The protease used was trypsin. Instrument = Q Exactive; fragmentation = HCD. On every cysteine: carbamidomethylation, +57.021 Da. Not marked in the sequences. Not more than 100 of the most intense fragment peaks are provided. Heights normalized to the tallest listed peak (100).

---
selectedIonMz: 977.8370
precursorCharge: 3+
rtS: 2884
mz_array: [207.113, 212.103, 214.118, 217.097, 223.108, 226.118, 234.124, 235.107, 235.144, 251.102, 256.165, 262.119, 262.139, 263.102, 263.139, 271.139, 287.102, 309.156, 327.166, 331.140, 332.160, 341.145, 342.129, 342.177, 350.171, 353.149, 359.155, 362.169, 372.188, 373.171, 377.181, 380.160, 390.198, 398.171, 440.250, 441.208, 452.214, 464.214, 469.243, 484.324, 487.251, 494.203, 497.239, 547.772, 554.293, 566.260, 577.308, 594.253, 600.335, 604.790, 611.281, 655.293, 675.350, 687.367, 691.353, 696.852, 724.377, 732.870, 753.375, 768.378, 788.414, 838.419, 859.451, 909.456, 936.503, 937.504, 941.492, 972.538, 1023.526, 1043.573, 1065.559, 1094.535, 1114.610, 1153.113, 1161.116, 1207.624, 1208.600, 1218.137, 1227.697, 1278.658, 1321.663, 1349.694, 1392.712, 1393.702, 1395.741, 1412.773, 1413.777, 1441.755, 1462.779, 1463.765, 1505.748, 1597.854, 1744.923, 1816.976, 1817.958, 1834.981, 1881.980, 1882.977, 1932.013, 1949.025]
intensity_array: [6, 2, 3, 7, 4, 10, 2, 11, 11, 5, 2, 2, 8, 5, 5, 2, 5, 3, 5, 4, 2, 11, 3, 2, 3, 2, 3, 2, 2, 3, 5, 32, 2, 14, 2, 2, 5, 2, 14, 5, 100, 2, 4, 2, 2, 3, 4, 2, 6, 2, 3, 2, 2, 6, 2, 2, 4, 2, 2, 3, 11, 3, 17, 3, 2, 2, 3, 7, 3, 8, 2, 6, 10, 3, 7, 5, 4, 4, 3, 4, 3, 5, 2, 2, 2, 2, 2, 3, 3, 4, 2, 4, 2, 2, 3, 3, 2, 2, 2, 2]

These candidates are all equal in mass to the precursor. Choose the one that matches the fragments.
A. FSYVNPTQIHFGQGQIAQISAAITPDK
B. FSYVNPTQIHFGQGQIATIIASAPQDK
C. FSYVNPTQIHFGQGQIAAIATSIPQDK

The answer is FSYVNPTQIHFGQGQIAAIATSIPQDK, option C. The matched b and y ions number 18 for A, 19 for B and 24 for C.

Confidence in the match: 99%
Peak identities: y2 (262.139), y3 (390.198), y4 (487.251), y5 (600.335), y6 (687.367), y7 (788.414), y8 (859.451), y9 (972.538), y10 (1043.573), y11 (1114.610), y12 (1227.697), y14 (1412.773), y16 (1597.854), y17 (1744.923), y18 (1881.980), y18^2 (941.492), y22^2 (1161.116), y23^2 (1218.137), y26^2 (1392.712), b2 (235.107), b3 (398.171), b4 (497.239), b5 (611.281), b16^2 (909.456), y3-18 (372.188), y3-17 (373.171), y4-18 (469.243), y14-17 (1395.741), b2-18 (217.097), b3-18 (380.160), b5-17 (594.253), a2 (207.113), internal NP (212.103), internal VN (214.118), internal SY-28 (223.108), internal PQ (226.118), internal YV-28 (235.144), internal SY (251.102), internal IAA (256.165), internal YV (263.139), internal PTQ-18 (309.156), internal PTQ (327.166), internal SYV-18 (332.160), internal PQD (341.145), internal SYV (350.171), internal YVN (377.181), internal PTQI (440.250), internal NPTQ (441.208), internal SYVN (464.214), internal PTQIH (577.308), internal PTQIHF (724.377), y14 M+1 (1413.777), y18 M+1 (1882.977)